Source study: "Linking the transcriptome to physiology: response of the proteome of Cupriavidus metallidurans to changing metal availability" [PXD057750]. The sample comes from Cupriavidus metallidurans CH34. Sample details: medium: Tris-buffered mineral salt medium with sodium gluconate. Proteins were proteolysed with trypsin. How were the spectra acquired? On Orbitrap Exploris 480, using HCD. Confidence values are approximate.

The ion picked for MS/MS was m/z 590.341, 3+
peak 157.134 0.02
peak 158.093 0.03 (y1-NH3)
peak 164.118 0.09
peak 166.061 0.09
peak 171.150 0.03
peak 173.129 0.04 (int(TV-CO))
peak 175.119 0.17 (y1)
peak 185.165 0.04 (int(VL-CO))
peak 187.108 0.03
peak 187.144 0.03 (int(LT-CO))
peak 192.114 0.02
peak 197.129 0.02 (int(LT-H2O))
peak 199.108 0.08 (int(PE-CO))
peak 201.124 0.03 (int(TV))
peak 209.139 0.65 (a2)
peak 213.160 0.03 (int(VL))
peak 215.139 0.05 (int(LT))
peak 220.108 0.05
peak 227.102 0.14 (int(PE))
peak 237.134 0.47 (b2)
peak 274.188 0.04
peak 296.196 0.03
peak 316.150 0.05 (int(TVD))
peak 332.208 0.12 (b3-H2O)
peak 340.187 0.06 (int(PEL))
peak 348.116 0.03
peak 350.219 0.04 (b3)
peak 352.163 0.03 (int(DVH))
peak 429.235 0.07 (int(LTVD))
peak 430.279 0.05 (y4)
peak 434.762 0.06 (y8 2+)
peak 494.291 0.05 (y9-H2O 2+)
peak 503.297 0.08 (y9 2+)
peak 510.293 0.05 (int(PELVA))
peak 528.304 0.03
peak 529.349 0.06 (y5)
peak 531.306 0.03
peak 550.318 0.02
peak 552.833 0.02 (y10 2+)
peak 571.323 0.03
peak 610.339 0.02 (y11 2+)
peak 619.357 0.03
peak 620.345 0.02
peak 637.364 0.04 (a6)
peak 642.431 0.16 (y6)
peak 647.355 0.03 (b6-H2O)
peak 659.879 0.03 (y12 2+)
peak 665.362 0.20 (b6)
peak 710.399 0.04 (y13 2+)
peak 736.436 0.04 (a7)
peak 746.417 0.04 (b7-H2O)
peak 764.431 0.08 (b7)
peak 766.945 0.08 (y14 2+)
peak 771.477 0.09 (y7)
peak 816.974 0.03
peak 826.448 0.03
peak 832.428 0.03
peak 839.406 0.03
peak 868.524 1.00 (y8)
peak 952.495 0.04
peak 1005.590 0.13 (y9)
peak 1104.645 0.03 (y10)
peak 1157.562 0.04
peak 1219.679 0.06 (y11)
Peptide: HVLTVDVHPELVALAR
Certainty: 0.99
Mods: none
Elemental formula: C80H133N23O22
Backbone bonds with an ion: 12 of 15
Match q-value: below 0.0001
From protein: Protein-L-isoaspartate O-methyltransferase (pcm, Q1LJU4)
Residues: 101-116
Taxon: Cupriavidus metallidurans
Neutral mass: 1768.001 Da